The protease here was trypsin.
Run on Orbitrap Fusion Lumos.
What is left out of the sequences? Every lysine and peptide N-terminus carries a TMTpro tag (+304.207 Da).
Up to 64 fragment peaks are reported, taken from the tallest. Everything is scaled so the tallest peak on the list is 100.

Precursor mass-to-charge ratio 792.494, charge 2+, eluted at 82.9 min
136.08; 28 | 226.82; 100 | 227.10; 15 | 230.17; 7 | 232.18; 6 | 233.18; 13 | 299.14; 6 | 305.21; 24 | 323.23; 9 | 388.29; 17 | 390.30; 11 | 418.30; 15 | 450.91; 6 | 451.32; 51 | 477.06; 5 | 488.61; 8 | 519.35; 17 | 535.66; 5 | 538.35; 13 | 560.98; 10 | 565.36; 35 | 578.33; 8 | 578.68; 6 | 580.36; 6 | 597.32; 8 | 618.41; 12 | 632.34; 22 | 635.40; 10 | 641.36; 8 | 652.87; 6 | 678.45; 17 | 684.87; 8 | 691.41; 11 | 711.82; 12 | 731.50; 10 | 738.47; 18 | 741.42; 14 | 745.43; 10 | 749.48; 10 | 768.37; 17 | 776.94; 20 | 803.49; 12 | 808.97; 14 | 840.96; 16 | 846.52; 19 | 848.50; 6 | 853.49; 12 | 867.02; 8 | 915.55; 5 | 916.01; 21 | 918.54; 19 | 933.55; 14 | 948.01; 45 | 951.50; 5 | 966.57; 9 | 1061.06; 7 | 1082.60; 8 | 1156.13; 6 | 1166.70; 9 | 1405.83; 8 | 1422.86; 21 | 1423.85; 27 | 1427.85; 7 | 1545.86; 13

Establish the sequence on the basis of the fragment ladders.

The precursor appears at m/z 792.494 with charge 2+; its neutral mass is 1582.973 Da.

y ions read from the C-terminal end; the starting point is water plus a proton (19.018):
y1 451.32: +432.30 = K(+304.21)
y2 538.35: +87.03 = S
y4 738.47: +200.12 = tentatively L/I + S, or T + V, order unknown
y5 853.49: +115.02 = D
y6 966.57: +113.08 = L/I
y8 1166.70: +200.13 = tentatively L/I + S, or T + V, order unknown
Interval from the last y ion to the full peptide (MH+): 417.28 = L/I with the terminal +304.21

The b ladder begins at 1.007 (a proton) and is read from the N-terminus:
b1 418.30: +417.29 = L/I with the terminal +304.21
b2 519.35: +101.05 = T
b3 618.41: +99.06 = V
b4 731.50: +113.09 = L/I
b5 846.52: +115.02 = D
b6 933.55: +87.03 = S
Mass difference, last b ion to MH+ minus H2O: 632.42 = an unread stretch

Given the precursor mass, the b ion at 933.55 and the y ion at 538.35 break bonds that are 113.09 apart: L/I

Peptide: LTVLDSLSK | calculated mass: 1582.979 Da. The masses do not tell L from I, so that choice is not read from the ladders.

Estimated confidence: 99%
Matched peaks: intact tag = 305.21, a1 = 390.30, b1 = 418.30, y1 = 451.32, b2 = 519.35, y2 = 538.35, b3 = 618.41, b4 = 731.50, y4 = 738.47, b5 = 846.52, y5 = 853.49, b6-H2O = 915.55, b6 = 933.55, y6 = 966.57, y8 = 1166.70